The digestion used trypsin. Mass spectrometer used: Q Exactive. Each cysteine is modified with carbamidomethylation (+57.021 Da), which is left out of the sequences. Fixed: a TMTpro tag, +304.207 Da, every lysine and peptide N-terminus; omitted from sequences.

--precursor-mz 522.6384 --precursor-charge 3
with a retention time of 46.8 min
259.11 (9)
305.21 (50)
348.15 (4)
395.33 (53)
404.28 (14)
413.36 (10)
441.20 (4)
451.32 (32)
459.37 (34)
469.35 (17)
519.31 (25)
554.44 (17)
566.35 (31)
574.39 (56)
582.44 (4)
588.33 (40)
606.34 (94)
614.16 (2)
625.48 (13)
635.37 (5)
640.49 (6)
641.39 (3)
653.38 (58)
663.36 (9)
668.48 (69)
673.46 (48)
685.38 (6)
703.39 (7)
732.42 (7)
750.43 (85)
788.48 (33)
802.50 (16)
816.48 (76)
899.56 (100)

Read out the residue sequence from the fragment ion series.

With m/z 522.6384 and charge 3+, the precursor has a neutral mass of 1564.893 Da.

Stepping through the y ions from the C-terminus, beginning from water plus a proton (19.018):
y1 451.32: +432.30 = K(+304.21)
y2 566.35: +115.03 = D
y3 653.38: +87.03 = S
y4 750.43: +97.05 = P
Interval from the last y ion to the full peptide (MH+): 815.47 = an unresolved gap

The b-ion series, read from the N-terminus, with a start of 1.007 (one proton):
b1 404.28: +403.27 = V with the terminal +304.21
b2 519.31: +115.03 = D
b3 606.34: +87.03 = S
b4 703.39: +97.05 = P
b5 816.48: +113.09 = L/I

The peptide VDSPLPSDK is the match, with a theoretical mass of 1564.896 Da. The steps do not tell L from I, so the letters chosen there are not shown by the ladders.

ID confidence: 0.99
Interpreted peaks: [(451.32, "y1"), (566.35, "y2"), (653.38, "y3"), (750.43, "y4"), (404.28, "b1"), (519.31, "b2"), (606.34, "b3"), (703.39, "b4"), (816.48, "b5"), (635.37, "y3-H2O"), (732.42, "y4-H2O"), (588.33, "b3-H2O"), (685.38, "b4-H2O"), (788.48, "a5"), (305.21, "whole tag")]